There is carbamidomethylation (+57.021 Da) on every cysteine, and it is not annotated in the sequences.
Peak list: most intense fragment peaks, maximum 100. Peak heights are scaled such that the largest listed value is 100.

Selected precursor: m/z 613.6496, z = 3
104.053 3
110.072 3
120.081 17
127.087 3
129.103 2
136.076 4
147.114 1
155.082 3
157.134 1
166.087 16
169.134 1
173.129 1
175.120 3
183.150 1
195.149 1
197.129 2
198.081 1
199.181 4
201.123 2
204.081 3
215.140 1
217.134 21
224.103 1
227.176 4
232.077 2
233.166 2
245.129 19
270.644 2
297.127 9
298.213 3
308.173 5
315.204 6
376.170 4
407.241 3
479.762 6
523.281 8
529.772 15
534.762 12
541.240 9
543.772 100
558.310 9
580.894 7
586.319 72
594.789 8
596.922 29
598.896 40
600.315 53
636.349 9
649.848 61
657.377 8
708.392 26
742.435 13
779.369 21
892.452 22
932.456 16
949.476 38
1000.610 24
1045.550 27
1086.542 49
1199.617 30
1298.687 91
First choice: GPSSEALHIGHLVPFMF
Probability: 99%
Elemental formula: C86H127N21O22S; Matched intensity: 61%; Cleavages seen: 9 of 16; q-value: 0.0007; Termini: one end was not made by the enzyme; Stretches of unproven order: G1-P2, S3-H8, P14-F15
Peak annotations: 104.053 is Imm-M, 110.072 is Imm-H, 120.081 is Imm-F, 127.087 is a2+, 155.082 is b2+, 166.087 is y1+, 169.134 is int. VP-CO, 197.129 is int. VP, 217.134 is int. PF-CO, 224.103 is b3-H2O+, 245.129 is int. PF, 297.127 is y2+, 308.173 is int. HIG, 376.170 is int. PFM, 407.241 is int. GHLV, 534.762 is b11-H2O++, 543.772 is b11++, 600.315 is b12++, 649.848 is b13++, 779.369 is b8+, 892.452 is b9+, 949.476 is b10+, 1086.542 is b11+, 1199.617 is b12+, 1298.687 is b13+

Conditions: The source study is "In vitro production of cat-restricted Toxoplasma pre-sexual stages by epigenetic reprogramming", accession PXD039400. Species listed for the study: Homo sapiens and Toxoplasma gondii RH. The sample: strain: RH AP2XII-1 mAID / AP2XI-2 mAID; material: infected human foreskin fibroblast cells; genotype: AP2XII-1 and AP2XI-2 conditional double knockdown (auxin-inducible degron); treatment: indole-3-acetic acid (AP2 depletion); time: 48 h; medium: DMEM with 10% fetal bovine serum. Proteins were digested with trypsin. Source instrument: Q Exactive HF.